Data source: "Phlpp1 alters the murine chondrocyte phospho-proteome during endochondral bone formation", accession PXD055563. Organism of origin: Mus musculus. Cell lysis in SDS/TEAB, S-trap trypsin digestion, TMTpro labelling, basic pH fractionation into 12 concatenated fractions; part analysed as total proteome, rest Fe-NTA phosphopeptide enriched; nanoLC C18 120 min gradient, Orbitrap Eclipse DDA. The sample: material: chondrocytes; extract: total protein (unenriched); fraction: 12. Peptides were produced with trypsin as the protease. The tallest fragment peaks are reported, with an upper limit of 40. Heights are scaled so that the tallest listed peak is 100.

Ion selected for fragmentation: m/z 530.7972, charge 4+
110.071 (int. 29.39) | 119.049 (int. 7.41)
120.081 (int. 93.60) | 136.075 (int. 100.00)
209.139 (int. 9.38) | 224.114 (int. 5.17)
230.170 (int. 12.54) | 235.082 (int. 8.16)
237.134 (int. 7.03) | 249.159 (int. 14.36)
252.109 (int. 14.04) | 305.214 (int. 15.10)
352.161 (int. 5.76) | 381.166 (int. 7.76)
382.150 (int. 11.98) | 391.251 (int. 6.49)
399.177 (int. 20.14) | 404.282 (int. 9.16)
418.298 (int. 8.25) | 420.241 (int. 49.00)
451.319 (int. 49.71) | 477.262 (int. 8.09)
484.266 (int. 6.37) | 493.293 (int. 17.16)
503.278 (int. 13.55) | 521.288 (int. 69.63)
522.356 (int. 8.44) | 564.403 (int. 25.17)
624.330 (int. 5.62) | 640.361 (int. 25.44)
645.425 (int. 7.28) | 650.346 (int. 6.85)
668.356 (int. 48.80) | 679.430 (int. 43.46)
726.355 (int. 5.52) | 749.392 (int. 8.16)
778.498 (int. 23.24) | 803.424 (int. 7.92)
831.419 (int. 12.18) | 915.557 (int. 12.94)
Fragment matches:
110.07  Imm-H
120.08  Imm-F
136.08  Imm-Y
209.14  int HV-28
224.11  int NH-28
237.13  int HV
252.11  int NH
305.21  intact tag
352.16  int HVD
399.18  int FNH
420.24  b1
451.32  y1
493.29  a2
503.28  b2-18
521.29  b2
564.40  y2
640.36  a3
650.35  b3-18
668.36  b3
679.43  y3
778.50  y4
803.42  a4
831.42  b4
915.56  y5
Match: [TMTpro]-DTFYIFNHVDIK[TMTpro]
Probability correct: 99%
Close rivals: none in contention
Mods: a TMTpro tag on the N-terminus and a TMTpro tag on K12 | Precursor mass error: -0.1 ppm | Intensity explained: 84% | Bonds covered: 9 of 11 | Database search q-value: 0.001 | From protein: Transmembrane 9 superfamily member 2 (Tm9sf2, P58021) | Species: Mus musculus | Neutral mass: 2119.160 Da | Residues whose order the peaks leave open: I5-N7